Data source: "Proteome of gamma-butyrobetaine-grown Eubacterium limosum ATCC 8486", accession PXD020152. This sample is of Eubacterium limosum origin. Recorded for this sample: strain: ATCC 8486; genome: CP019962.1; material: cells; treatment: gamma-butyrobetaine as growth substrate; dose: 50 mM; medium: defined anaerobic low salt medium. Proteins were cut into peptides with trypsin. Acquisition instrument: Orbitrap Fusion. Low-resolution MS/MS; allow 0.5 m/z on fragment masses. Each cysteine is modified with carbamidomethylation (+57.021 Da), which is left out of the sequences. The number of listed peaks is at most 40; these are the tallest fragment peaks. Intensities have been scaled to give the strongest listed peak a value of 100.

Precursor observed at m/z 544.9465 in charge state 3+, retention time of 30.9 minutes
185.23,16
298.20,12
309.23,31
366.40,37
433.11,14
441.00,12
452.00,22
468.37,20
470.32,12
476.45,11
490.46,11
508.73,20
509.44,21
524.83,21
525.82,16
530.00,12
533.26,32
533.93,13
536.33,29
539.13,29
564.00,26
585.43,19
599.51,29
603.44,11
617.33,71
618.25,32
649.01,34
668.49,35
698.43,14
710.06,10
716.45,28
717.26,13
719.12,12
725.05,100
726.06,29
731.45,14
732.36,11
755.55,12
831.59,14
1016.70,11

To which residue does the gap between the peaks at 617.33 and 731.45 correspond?
A gap of 114.12 fits asparagine (N), residue mass 114.04.

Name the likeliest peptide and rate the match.
AILTADLGFNPSNDGK
Confidence: very high, 99%
Not ruled out: none in contention

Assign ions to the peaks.
b(2)+ = 185.23, b(3)+ = 298.20, y(6)++ = 309.23, y(7)++ = 366.40, y(4)+ = 433.11, b(9)++ = 452.00, y(9)++ = 468.37, b(5)+ = 470.32, b(10)++ = 508.73, y(10)++ = 524.83, precursor-H2O+++ = 539.13, b(6)+ = 585.43, y(6)+ = 617.33, y(6)+ isotope = 618.25, b(13)-H2O++ = 649.01, y(13)++ = 668.49, b(7)+ = 698.43, y(14)++ = 725.05, y(7)+ = 731.45, b(8)+ = 755.55, b(10)+ = 1016.70

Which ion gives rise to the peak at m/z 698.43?
m/z 698.43: b(7)+, the first 7 residues (AILTADL), charge 1+.

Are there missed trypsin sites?
Zero missed sites.

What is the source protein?
Ribosome-recycling factor (frr, A0AAC9QXQ1), residues 81 to 96.